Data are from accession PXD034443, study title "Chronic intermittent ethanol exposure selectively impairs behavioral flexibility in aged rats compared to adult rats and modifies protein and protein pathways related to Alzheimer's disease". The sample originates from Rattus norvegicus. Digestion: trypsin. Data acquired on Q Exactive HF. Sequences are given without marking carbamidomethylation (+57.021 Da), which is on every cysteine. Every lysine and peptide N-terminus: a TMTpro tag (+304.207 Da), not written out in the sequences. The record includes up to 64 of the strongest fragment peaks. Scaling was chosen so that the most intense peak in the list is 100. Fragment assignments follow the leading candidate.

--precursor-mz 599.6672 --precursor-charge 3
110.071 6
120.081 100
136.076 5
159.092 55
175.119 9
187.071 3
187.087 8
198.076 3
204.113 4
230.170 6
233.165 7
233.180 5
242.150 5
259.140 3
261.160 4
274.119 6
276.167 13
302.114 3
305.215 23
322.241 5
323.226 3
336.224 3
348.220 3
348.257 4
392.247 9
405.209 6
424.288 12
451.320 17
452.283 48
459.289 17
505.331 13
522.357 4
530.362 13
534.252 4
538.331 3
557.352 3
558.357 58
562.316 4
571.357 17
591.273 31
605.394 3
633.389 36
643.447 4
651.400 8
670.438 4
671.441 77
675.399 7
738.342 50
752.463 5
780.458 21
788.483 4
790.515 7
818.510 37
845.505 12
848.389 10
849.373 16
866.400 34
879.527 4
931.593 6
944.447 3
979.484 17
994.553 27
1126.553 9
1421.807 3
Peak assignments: 120.081 -> imm. F, 175.119 -> y1, 187.071 -> internal GE, 233.165 -> internal LF-28, 242.150 -> internal LQ, 259.140 -> y2-17, 261.160 -> internal LF, 276.167 -> y2, 305.215 -> intact tag, 405.209 -> y3, 459.289 -> b2, 530.362 -> a3, 534.252 -> y4, 558.357 -> b3, 591.273 -> y5, 643.447 -> a4, 671.441 -> b4, 738.342 -> y6, 790.515 -> a5, 818.510 -> b5, 848.389 -> y7-18, 849.373 -> y7-17, 866.400 -> y7, 931.593 -> b6, 979.484 -> y8, 1126.553 -> y9
Sequence: PGVLFLQFGEETR
Estimated confidence: confident, 99%
Molecular formula: C77[13C]7H130N18[15N]2O23 | Precursor error: +0.2 ppm | Share of listed intensity explained: 59% | Specificity: one end was not made by the enzyme | Order taken from the database: P1-G2